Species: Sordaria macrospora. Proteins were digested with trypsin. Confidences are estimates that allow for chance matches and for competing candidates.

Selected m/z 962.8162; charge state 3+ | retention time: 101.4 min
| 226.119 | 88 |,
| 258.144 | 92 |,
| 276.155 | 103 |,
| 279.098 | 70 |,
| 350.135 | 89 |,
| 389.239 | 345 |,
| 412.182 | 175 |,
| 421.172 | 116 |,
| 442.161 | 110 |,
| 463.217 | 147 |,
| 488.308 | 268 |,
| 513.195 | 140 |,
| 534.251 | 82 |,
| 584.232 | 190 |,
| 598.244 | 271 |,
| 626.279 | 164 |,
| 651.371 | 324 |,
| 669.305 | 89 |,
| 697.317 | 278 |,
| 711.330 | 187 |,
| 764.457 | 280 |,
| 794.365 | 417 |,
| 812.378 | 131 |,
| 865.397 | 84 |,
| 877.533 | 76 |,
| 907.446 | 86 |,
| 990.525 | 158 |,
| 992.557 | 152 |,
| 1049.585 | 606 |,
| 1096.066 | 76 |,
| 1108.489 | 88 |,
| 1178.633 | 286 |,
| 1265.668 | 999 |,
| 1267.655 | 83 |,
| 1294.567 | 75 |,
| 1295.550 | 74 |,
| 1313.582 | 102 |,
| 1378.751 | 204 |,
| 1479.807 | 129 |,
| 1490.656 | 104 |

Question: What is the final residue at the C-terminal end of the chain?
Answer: It is lysine (K).

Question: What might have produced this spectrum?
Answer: AIYDYAPQGEGELTISEGDILYVLEK
Assignment confidence: 99%
Alternative assignments: nothing close

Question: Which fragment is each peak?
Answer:
| m/z | ion |
|---|---|
| 226.119 | internal PQ |
| 258.144 | y2-H2O+ |
| 276.155 | y2+ |
| 279.098 | internal YD |
| 350.135 | internal DYA |
| 389.239 | y3+ |
| 412.182 | internal PQGE |
| 442.161 | internal YDY |
| 463.217 | b4+ |
| 488.308 | y4+ |
| 513.195 | internal YDYA |
| 598.244 | internal PQGEGE |
| 626.279 | b5+ |
| 651.371 | y5+ |
| 697.317 | b6+ |
| 764.457 | y6+ |
| 794.365 | b7+ |
| 877.533 | y7+ |
| 992.557 | y8+ |
| 1049.585 | y9+ |
| 1108.489 | b10+ |
| 1178.633 | y10+ |
| 1265.668 | y11+ |
| 1294.567 | b12+ |
| 1378.751 | y12+ |
| 1479.807 | y13+ |
| 1490.656 | b14-H2O+ |